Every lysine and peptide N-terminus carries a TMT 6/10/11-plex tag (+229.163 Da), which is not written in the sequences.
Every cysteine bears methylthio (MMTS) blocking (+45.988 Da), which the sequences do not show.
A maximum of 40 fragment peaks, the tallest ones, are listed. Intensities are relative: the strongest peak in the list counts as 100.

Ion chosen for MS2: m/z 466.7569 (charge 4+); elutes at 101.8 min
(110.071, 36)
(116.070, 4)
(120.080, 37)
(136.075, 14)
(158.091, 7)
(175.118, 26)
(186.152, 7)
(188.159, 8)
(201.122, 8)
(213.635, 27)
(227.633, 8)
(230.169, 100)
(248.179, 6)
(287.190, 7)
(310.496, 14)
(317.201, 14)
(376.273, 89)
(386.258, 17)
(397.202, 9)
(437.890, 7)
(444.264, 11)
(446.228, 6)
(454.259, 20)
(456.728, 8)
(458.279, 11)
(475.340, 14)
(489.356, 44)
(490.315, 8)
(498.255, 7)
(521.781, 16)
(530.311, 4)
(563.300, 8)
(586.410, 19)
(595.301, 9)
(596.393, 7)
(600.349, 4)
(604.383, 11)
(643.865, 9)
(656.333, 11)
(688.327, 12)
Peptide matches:
* SHFGRDLM(ox)ADLK [very strong, 99%]
Modifications: oxidation on M8
Elemental formula: C76[13C]8H136N20[15N]2O23S
Share of listed intensity explained: 63%
Bond coverage: 8 of 11
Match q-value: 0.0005
Order not fixed by the main ion series: F3-D6
Annotation: 110.071 H immonium; 120.080 F immonium; 227.633 b2 2+; 230.169 tag ion; 310.496 b6 3+; 317.201 b1; 376.273 y1; 397.202 b8 3+; 454.259 b2; 456.728 b6-NH3 2+; 489.356 y2; 498.255 internal HFGR; 521.781 b7 2+; 595.301 b8 2+; 604.383 y3; 688.327 b10 2+

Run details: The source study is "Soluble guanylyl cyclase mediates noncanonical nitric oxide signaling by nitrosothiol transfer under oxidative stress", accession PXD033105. The study covers Mus musculus and Rattus norvegicus. The sample was digested using trypsin. Instrument used: Q Exactive HF.